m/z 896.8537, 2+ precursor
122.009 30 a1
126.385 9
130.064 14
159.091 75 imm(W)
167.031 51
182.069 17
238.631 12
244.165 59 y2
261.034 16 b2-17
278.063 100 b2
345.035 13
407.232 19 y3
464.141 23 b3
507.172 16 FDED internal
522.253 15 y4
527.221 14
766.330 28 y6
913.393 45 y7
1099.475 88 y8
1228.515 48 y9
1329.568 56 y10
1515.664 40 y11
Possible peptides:
- C(+45.99)QWTEWFDEDYPK	99%
Elemental formula: C82H105N17O25S2
Calculated mass: 1791.6909 Da
Error: +1.1 ppm
Explained intensity: 83%
Bond coverage: 9 of 12
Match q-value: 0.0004
Protein match: Mucin-5B (MUC5B, Q9HC84)
Position in protein: 1507-1519
Taxon: Homo sapiens
Residues the ladder does not order: C1-Q2, D8-E9, P12-K13

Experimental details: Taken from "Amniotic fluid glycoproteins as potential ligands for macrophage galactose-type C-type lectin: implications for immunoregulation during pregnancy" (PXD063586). Derived from Homo sapiens. Conditions of this sample: material: amniotic fluid. Protease: trypsin. The experiment used Orbitrap Exploris 480 as its mass spectrometer.